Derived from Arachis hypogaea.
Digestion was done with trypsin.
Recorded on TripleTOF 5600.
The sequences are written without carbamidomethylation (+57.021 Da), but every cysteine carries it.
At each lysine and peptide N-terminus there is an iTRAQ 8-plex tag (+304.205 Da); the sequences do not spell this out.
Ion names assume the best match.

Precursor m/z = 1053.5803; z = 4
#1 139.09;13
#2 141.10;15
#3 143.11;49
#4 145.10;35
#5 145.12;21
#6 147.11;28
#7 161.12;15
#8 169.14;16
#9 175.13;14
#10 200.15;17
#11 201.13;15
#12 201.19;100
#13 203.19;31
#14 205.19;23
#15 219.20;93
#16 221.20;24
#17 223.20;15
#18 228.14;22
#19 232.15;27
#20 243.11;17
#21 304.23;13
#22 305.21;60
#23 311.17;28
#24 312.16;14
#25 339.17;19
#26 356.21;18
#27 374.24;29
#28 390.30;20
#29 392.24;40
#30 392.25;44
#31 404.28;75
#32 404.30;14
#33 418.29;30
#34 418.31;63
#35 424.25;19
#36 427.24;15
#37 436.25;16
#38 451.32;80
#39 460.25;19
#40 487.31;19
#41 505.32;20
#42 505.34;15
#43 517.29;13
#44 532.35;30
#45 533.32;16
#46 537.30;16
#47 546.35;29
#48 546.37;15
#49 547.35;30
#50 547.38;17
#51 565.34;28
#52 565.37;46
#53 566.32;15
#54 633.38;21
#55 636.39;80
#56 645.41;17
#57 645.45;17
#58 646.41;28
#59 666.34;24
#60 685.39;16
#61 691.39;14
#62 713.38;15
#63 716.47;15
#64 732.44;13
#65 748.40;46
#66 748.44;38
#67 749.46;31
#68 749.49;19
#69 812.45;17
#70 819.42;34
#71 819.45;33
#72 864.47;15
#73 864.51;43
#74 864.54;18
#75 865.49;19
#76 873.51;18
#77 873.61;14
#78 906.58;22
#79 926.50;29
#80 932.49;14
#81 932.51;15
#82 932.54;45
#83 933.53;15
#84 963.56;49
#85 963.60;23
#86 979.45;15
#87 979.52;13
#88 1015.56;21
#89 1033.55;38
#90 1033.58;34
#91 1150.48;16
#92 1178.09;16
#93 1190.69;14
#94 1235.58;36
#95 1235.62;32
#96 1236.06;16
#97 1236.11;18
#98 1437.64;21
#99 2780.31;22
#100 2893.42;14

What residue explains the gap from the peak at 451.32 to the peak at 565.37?
The gap comes to 114.05. The residue that fits is asparagine (N), residue mass 114.04.

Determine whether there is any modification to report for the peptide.
No, none to report.

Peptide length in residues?
30 amino acid residues.

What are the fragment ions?
y(1) = 451.32; y(2) = 565.37; y(3) = 636.39; y(4) = 749.49; y(5) = 864.51; y(8) = 1190.69; b(1) = 404.28; b(2) = 532.35; b(3) = 633.38; b(4) = 748.40; b(5) = 819.45; b(6) = 932.54; b(7) = 1033.58; b(16)++ = 1178.09; b(17)++ = 1235.62; b(20) = 2780.31; b(21) = 2893.42; y(2)-H2O = 547.35; y(5)-NH3++ = 424.25; b(7)-H2O = 1015.56; int. PVN = 311.17; whole tag = 305.21

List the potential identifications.
VQTDALTPDMDKMDNADPVNLQNLVDIANK
Confidence: 99%
Close rivals: none in contention